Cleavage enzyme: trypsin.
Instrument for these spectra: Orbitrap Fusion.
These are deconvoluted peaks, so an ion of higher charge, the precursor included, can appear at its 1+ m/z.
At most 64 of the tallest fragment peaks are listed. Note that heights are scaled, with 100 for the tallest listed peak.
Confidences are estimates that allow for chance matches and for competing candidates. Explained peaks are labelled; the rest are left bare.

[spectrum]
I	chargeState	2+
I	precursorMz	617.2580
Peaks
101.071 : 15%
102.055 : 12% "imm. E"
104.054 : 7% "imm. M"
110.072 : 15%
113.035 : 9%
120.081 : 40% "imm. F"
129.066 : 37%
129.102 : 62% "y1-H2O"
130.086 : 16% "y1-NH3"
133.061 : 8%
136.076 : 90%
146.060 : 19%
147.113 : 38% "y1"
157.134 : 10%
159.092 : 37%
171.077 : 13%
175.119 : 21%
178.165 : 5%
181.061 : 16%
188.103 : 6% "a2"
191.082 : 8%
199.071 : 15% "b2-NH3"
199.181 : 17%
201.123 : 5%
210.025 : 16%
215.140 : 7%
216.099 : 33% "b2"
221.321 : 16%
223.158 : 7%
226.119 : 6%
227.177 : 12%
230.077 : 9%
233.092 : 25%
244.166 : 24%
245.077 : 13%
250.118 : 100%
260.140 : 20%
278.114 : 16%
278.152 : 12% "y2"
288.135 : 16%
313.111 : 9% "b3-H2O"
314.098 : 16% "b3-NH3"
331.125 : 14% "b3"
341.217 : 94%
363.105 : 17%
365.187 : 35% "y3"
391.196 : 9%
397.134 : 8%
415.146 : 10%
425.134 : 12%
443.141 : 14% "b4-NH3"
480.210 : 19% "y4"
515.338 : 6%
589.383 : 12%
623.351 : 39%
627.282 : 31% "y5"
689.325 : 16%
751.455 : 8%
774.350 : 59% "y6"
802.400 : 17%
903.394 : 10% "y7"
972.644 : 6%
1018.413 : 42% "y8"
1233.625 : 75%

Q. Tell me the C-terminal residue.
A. K = lysine.

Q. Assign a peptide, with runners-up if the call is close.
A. TNDEFFDSMK
Est. probability: 99%

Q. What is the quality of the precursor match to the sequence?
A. Calc. m/z 617.2583, error -0.4 ppm.